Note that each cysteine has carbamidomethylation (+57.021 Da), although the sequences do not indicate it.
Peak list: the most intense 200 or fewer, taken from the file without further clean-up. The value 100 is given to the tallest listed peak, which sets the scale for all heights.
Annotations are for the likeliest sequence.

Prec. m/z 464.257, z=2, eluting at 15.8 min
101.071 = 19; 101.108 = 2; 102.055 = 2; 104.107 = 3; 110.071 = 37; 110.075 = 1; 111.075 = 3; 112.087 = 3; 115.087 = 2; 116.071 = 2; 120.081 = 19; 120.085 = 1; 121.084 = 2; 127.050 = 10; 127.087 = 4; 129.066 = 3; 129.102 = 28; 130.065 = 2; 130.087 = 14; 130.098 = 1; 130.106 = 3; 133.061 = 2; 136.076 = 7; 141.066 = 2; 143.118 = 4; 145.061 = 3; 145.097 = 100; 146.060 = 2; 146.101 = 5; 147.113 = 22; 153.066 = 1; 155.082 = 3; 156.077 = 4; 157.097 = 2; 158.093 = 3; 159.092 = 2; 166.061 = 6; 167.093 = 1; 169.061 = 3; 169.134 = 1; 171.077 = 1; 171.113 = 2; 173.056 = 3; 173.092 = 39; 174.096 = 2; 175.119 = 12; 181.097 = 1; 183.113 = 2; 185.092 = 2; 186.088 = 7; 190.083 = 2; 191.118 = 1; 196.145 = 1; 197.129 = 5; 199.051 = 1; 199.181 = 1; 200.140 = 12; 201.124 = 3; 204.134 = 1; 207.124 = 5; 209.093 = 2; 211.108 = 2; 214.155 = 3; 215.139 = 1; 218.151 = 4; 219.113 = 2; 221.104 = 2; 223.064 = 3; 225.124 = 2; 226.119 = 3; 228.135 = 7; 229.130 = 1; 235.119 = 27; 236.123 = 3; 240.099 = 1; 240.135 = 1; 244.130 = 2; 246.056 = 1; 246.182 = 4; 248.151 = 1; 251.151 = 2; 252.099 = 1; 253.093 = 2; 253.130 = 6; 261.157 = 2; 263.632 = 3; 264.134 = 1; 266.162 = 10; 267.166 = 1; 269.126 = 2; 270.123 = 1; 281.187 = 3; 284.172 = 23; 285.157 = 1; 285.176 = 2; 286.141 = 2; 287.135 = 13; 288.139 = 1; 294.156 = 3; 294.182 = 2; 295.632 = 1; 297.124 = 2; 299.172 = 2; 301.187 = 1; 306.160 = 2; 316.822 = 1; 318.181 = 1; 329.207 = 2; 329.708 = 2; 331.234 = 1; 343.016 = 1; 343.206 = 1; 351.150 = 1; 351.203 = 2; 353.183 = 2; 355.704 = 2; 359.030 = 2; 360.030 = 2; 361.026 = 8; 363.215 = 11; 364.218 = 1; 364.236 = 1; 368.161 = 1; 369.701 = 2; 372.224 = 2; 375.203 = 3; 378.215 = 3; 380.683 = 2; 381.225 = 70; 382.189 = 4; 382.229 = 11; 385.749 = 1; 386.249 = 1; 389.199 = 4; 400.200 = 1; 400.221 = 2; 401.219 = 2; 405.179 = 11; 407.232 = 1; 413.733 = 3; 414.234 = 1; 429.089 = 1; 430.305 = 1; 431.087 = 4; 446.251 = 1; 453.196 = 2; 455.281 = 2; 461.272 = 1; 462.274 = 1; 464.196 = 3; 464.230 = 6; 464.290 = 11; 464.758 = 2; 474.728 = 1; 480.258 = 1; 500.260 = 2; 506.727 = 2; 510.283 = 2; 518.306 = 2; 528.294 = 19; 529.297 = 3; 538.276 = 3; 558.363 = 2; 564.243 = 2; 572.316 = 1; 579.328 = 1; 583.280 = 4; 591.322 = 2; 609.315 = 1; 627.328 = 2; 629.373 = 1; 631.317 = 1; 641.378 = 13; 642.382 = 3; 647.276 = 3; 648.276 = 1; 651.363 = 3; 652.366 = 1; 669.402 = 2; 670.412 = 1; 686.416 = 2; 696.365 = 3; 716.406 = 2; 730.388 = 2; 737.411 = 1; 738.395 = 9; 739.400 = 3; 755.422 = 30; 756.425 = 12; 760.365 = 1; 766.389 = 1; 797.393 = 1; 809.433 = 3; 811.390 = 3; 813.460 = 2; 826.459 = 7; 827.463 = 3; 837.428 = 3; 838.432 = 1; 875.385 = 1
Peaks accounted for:
m/z 145.097: a2
m/z 381.225: y3
m/z 173.092: b2
m/z 110.071: imm(H)
m/z 755.422: y6
m/z 129.102: y1-H2O
m/z 235.119: PH internal
m/z 284.172: y2
m/z 147.113: y1
m/z 528.294: y4
m/z 120.081: imm(F)
m/z 130.087: y1-NH3
m/z 287.135: b3
m/z 641.378: y5
m/z 200.140: NL-CO internal
m/z 756.425: y6 13C
m/z 363.215: y3-H2O
m/z 382.229: y3 13C
m/z 266.162: y2-H2O
m/z 738.395: y6-NH3
m/z 186.088: AN internal
m/z 228.135: NL internal
m/z 826.459: y7
m/z 146.101: a2 13C
m/z 207.124: PH-CO internal
m/z 382.189: FPH internal
m/z 375.203: NLF internal
m/z 529.297: y4 13C
m/z 158.093: AN-CO internal
m/z 378.215: y6 2+
m/z 642.382: y5 13C
m/z 739.400: y6-NH3 13C
m/z 111.075: imm(H) 13C
m/z 413.733: y7 2+
m/z 809.433: y7-NH3
m/z 155.082: b2-H2O
m/z 827.463: y7 13C
m/z 236.123: PH internal 13C
m/z 510.283: y4-H2O
m/z 400.221: b4
m/z 372.224: a4
m/z 269.126: b3-H2O
m/z 299.172: ANL internal
m/z 174.096: b2 13C
m/z 121.084: imm(F) 13C
m/z 369.701: y6-NH3 2+
m/z 285.176: y2 13C
m/z 101.108: imm(K)
m/z 364.218: y3-H2O 13C
m/z 414.234: y7 2+ 13C
m/z 267.166: y2-H2O 13C
m/z 288.139: b3 13C
Best hit: TANLFPHK
Chance of being right: 99%
Other contenders: nothing close
Elemental formula: C43H66N12O11 | Calculated monoisotopic mass: 926.4974 Da | Matched intensity: 63% | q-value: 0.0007 | Protein match: Ceruloplasmin (Cp, Q61147) | Observed mass: 926.499 Da | Order not fixed by the main ion series: none

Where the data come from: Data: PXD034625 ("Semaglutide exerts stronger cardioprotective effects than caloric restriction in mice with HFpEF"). Organism(s): Mus musculus. Recorded for this sample: material: blood plasma. Digestion of the proteins employed trypsin. Frag. method: HCD.